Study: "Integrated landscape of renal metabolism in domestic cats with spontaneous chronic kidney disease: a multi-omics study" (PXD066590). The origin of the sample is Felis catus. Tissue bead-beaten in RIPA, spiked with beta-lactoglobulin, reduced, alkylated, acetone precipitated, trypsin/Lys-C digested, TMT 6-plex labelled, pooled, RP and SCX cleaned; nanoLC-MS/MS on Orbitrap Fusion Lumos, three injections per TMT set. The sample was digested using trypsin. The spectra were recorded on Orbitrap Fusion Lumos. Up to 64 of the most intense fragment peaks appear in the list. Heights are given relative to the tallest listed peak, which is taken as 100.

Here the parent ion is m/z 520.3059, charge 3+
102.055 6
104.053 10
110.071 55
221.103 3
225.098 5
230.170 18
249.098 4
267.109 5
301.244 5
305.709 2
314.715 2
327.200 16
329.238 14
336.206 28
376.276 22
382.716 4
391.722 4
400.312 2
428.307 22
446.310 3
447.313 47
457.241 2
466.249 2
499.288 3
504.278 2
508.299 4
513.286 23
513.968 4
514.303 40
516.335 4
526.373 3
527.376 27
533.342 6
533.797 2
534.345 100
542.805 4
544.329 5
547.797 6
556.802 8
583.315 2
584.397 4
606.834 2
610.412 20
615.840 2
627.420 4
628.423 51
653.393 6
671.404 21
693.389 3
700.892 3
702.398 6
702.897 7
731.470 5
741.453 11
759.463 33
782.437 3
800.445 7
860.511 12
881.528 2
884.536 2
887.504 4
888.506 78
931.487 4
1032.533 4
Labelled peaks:
y1 +K[+229.1629] 376.276
y2 +A 447.313
y3 +S 534.345
y4 +H 671.404
y4^2+ 336.206
y5 +E 800.445
y6 +M 931.487
y6^2+ 466.249
y7 +T 1032.533
y9^2+ +VV 615.840
b1 +[+229.1629]-V 329.238
b2 +V 428.307
b3 +V 527.376
b4 +T 628.423
b5 +M 759.463
b6 +E 888.506
b7^2+ +H 513.286
b8^2+ +S 556.802
y3-18 516.335
y4-18 653.393
y4-18^2+ 327.200
y5-18 782.437
y5-18^2+ 391.722
y6-18^2+ 457.241
y9-18^2+ 606.834
b4-18 610.412
b5-18 741.453
b7-18^2+ 504.278
b8-18^2+ 547.797
b9-18^2+ 583.315
a1 301.244
a2 400.312
a5 731.470
a6 860.511
prec-18^3+ 514.303
int(HS) 225.098
int(EH-18) 249.098
int(EH) 267.109
Imm-E 102.055
Imm-M 104.053
Imm-H 110.071
intact tag 230.170
What it could be:
* [+229.1629]-VVVTMEHSAK[+229.1629] (high)
Error: +0.3 ppm | Explained intensity: 90% | Bonds covered: 9 of 9 | Protein match: Succinyl-CoA:3-ketoacid-coenzyme A transferase (OXCT1, A0ABI7Z1F6) | Taxon: Felis catus | Neutral mass: 1557.896 Da